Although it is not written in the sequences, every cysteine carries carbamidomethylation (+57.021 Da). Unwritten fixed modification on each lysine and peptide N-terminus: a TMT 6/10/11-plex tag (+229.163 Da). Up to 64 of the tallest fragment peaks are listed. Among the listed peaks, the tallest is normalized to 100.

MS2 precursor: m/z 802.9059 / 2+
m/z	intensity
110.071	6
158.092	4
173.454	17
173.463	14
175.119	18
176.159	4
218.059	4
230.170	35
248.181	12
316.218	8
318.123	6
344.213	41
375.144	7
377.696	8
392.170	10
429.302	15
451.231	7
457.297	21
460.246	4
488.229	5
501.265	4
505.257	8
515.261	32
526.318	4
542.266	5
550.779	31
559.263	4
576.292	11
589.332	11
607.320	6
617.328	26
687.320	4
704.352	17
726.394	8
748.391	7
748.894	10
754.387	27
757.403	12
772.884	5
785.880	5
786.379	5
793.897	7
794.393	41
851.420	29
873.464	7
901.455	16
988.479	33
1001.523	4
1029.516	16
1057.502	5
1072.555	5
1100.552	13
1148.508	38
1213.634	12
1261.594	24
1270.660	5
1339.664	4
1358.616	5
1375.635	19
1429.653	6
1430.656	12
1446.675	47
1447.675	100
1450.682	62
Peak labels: 175.119 (y1 +R); 392.170 (y3 +GC); 505.257 (y4 +L); 576.292 (y5 +A); 704.352 (y6 +Q); 851.420 (y7 +F); 988.479 (y8 +H); 1148.508 (y9 +C); 1261.594 (y10 +L); 344.213 (b1 +N); 457.297 (b2 +L); 617.328 (b3 +C); 754.387 (b4 +H); 901.455 (b5 +F); 451.231 (b5^2); 1029.516 (b6 +Q); 515.261 (b6^2); 1100.552 (b7 +A); 550.779 (b7^2); 1213.634 (b8 +L); 607.320 (b8^2); 1270.660 (b9 +G); 158.092 (y1-NH3); 318.123 (y2-NH3); 375.144 (y3-NH3); 488.229 (y4-NH3); 559.263 (y5-NH3); 687.320 (y6-NH3); 542.266 (b7-NH3^2); 316.218 (a1); 429.302 (a2); 589.332 (a3); 726.394 (a4); 873.464 (a5); 1001.523 (a6); 1072.555 (a7); 793.897 (parent-H2O^2); 794.393 (parent-NH3^2); 218.059 (int. GC); 110.071 (H immonium); 230.170 (cleaved tag)
Proposed peptide: NLCHFQALGCR
Conf.: 0.99
PTMs: only the fixed ones
Elemental formula: C65[13C]4H110N21[15N]O18S2
Error: +3.6 ppm
Bonds covered: 10 of 10
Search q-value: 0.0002
Source protein: Pyrroline-5-carboxylate reductase 3 (PYCR3, Q53H96)

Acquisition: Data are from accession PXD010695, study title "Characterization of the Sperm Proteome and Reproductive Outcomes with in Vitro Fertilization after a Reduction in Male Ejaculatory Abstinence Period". Species: Homo sapiens. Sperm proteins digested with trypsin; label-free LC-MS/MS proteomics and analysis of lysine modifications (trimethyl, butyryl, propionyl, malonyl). Conditions of this sample: material: sperm from semen; clinical group: normal. The protease used was trypsin. Spectra from Orbitrap Fusion, fragmentation method HCD.